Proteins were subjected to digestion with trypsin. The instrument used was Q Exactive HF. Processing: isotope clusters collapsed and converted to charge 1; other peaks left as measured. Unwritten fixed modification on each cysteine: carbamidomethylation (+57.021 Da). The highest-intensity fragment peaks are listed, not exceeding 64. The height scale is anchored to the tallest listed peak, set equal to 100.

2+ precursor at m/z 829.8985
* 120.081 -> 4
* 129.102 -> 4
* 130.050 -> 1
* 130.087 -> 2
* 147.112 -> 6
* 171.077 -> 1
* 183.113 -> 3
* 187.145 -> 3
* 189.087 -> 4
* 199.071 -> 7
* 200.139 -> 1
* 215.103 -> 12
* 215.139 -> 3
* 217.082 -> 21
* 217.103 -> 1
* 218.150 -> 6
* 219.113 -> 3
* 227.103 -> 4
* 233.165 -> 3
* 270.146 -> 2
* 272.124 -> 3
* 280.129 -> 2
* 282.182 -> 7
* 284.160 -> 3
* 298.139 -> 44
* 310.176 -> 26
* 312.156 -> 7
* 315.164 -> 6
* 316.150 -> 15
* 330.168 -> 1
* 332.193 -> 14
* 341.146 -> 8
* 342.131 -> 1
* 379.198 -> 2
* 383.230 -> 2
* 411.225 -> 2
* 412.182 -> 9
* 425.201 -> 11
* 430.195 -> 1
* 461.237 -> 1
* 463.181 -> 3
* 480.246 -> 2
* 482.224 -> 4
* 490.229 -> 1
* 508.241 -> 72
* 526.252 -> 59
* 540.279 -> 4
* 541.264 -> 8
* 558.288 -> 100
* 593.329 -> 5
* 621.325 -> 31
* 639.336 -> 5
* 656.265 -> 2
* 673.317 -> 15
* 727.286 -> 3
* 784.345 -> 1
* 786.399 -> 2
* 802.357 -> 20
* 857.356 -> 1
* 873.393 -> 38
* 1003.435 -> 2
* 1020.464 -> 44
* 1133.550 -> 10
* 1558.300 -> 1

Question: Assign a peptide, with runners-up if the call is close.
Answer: (pyro)-QVVDTLFAEDPENAK, 99%

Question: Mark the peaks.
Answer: immonium F = 120.081; y_1-H2O = 129.102; y_1-NH3 = 130.087; y_1 = 147.112; a_2 = 183.113; int. TL-CO = 187.145; int. DT-CO = 189.087; int. DT-H2O = 199.071; y_2-H2O = 200.139; int. VD = 215.103; int. TL = 215.139; int. DT = 217.082; y_2 = 218.150; int. FA = 219.113; int. PE = 227.103; a_3 = 282.182; int. VDT-H2O = 298.139; b_3 = 310.176; int. DTL-H2O = 312.156; y_3-NH3 = 315.164; int. VDT = 316.150; int. DTL = 330.168; y_3 = 332.193; int. PEN = 341.146; int. EDP = 342.131; int. PENA = 412.182; b_4 = 425.201; y_4 = 461.237; int. FAED = 463.181; b_5-H2O = 508.241; b_5 = 526.252; y_5-H2O = 540.279; y_5-NH3 = 541.264; y_5 = 558.288; b_6-H2O = 621.325; b_6 = 639.336; y_6 = 673.317; y_7-H2O = 784.345; b_7 = 786.399; y_7 = 802.357; y_8 = 873.393; y_9-NH3 = 1003.435; y_9 = 1020.464; y_10 = 1133.550

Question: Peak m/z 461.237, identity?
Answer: The annotation at m/z 461.237 is y_4, which stands for the last 4 residues (ENAK), charge 1+.

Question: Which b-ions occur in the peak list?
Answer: b3, b4, b5, b6 and b7.

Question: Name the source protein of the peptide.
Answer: Cupin type-1 domain-containing protein (BJF96_g6168, A0A2J8DTG0), residues 420 to 434.